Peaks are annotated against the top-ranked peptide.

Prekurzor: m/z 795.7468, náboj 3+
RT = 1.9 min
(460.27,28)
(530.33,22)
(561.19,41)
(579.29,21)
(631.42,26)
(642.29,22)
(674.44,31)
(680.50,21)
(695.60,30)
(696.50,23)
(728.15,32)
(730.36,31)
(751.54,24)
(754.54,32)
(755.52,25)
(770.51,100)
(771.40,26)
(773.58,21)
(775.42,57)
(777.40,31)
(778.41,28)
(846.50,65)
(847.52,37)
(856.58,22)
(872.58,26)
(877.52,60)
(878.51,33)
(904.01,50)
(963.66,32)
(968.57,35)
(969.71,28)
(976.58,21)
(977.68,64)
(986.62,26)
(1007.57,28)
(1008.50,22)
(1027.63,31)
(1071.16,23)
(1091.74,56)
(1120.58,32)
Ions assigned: y4 (460.27) | y5 +T (561.19) | y6 +L (674.44) | y7 +T (775.42) | y8 +A (846.50) | y14^2 (751.54) | y16^2 +LE (872.58) | y18^2 +DL (986.62) | b6 (642.29) | b14^2 (770.51) | b16^2 +AT (856.58) | b18^2 +LT (963.66) | b17-H2O^2 (904.01) | y8 iso1 (847.52)
ID: ANEVDLLEEELGNLATLTDVVK
Assignment confidence: 0.90
Next best: none close
Calculated monoisotopic mass: 2384.2323 Da
Precursor mass error: -5.7 ppm
Bond coverage: 8 of 21
Neutral mass: 2384.219 Da
Residues whose order the peaks leave open: A1-V4, D5-L6, L7-E8, E9-L14, D19-K22

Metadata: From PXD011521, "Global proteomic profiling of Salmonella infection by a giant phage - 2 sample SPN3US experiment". Cleaved with trypsin. Source instrument: LTQ Orbitrap Velos. Expect fragment mass errors of up to 0.5 m/z.